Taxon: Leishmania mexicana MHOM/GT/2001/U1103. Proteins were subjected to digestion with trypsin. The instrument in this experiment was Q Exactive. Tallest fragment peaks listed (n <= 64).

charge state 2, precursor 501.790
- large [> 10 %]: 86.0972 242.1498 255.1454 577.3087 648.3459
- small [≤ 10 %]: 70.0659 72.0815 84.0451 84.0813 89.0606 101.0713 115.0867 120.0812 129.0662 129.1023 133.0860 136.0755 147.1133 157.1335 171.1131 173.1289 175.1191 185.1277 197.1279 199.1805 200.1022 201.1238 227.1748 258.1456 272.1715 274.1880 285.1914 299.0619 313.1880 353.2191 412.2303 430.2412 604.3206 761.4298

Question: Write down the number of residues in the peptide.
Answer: 10 amino acid residues.

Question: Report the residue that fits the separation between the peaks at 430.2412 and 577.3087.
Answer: They sit 147.0675 apart, and that matches phenylalanine (F) (residue mass 147.0684).

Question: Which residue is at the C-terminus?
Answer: Residue: arginine (R).

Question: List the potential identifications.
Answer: {"GALIAFGTPR": "99%"}

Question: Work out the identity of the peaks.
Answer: 175.1191: y1, 272.1715: y2, 430.2412: y4, 577.3087: y5, 648.3459: y6, 761.4298: y7, 129.0662: b2, 242.1498: b3, 255.1454: y2-NH3, 412.2303: y4-H2O, 101.0713: a2, 157.1335: AL-CO internal, 185.1277: AL internal, 199.1805: LI-CO internal, 227.1748: LI internal, 70.0659: Imm-P, 86.0972: Imm-L/I, 120.0812: Imm-F